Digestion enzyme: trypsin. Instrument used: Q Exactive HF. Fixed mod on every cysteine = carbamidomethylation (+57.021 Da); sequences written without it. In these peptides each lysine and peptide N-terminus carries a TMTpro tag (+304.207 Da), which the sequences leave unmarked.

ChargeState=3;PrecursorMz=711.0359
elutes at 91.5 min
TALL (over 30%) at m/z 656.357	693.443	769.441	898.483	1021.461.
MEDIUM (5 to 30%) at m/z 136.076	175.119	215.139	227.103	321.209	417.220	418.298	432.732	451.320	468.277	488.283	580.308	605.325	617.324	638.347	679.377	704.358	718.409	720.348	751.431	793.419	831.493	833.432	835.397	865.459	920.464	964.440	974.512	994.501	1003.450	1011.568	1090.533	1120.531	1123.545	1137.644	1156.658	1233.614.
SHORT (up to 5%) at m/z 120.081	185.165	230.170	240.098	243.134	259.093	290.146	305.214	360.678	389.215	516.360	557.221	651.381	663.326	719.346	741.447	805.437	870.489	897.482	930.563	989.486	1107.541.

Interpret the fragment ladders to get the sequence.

The precursor, m/z 711.0359 with charge state 3+, has neutral mass 2130.086 Da.

y series, reading in from the C-terminus, initial value water plus a proton (19.018):
y1 175.119: +156.101 = R
y2 290.146: +115.027 = D
y3 389.215: +99.069 = V
y4 488.283: +99.068 = V
y5 617.324: +129.041 = E
y6 704.358: +87.034 = S
y7 835.397: +131.039 = M
y8 964.440: +129.043 = E
y9 1021.461: +57.021 = G
y10 1120.531: +99.070 = V
y11 1233.614: +113.083 = L/I
Step from the final y ion to the whole peptide (MH+): 897.48 = residues left unassigned

We read the b series from the N-terminus, starting from a proton (1.007):
b1 468.277: +467.270 = Y with the terminal +304.21
b3 656.357: +188.080 = possibly G + M, or S + T
b4 769.441: +113.084 = L/I
b5 898.483: +129.042 = E
b6 1011.568: +113.085 = L/I

Combined: Y(188.080 Da)LELVGEMSEVVDR. These steps give only the mass of each gap. Each L may be isoleucine.

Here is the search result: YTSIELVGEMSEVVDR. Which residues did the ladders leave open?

TS weighs 188.080, for the gap of 188.080.
The whole peptide comes to 2130.084 Da, against 2130.086 measured.

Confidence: 0.99
Annotation: 898.483: b5; 1021.461: y9; 656.357: b3; 769.441: b4; 1011.568: b6; 835.397: y7; 1120.531: y10; 175.119: y1; 704.358: y6; 638.347: b3-H2O; 964.440: y8; 751.431: b4-H2O; 488.283: y4; 215.139: IE-CO internal; 468.277: b1; 136.076: imm(Y); 617.324: y5; 1003.450: y9-H2O; 1233.614: y11; 389.215: y3; 870.489: a5; 305.214: cleaved tag; 290.146: y2; 243.134: IE internal; 741.447: a4